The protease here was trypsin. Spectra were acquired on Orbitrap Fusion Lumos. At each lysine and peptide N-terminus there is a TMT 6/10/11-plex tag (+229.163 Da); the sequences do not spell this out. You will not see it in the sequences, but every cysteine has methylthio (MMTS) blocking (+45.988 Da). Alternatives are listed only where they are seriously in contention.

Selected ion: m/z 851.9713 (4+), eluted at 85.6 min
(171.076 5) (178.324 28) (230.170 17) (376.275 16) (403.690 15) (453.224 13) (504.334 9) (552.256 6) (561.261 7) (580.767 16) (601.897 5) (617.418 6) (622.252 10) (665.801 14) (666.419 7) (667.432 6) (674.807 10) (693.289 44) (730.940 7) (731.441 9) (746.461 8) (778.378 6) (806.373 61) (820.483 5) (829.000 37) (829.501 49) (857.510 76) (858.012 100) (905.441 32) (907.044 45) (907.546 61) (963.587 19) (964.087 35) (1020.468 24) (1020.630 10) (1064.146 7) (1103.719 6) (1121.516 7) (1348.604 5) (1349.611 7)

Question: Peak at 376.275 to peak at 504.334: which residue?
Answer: They sit 128.059 apart, and that matches glutamine (Q) (residue mass 128.059).

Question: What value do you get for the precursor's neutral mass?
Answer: In daltons, 3403.856, from (m/z − 1.00728) × 4.

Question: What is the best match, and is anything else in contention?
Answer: GGCEAIVDTGTSLLVGPVEEVKELQK
Reliability: high
Runners-up: none in contention

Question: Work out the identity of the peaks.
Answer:
858.01: y11++ 13C
857.51: y11++
806.37: b6+
907.55: y12++ 13C
829.50: y10++ 13C
907.04: y12++
693.29: b5+
829.00: y10++
964.09: y13++ 13C
905.44: b7+
1020.47: b8+
963.59: y13++
230.17: whole tag
376.28: y1+
622.25: b4+
731.44: y8++ 13C
504.33: y2+
746.46: y4+
666.42: y7++
730.94: y8++
1349.61: b12-H2O+ 13C
1121.52: b9+
778.38: a6+
617.42: y3+
1103.72: y5+
1348.60: b12-H2O+
601.90: y6++
820.48: y10-NH3++

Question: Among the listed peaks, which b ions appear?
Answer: b4, b5, b6, b7, b8 and b9.